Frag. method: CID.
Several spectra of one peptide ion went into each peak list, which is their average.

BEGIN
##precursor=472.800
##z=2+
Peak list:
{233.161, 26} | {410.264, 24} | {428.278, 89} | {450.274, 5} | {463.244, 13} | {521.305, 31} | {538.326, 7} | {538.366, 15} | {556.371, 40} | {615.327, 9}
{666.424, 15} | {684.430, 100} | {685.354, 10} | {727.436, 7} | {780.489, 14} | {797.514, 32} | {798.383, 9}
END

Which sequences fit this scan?
FLQKPLAK [very high, 99%]

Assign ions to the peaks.
233.161  a2
410.264  y4-H2O
428.278  y4
556.371  y5
684.430  y6
727.436  b6
797.514  y7

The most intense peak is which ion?
The ion at m/z 684.430 is y6, corresponding to the last 6 residues (QKPLAK), charge 1+.

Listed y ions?
y4, y5, y6 and y7.

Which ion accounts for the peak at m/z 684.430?
m/z 684.430 is assigned as y6, that is, the last 6 residues (QKPLAK), charge 1+.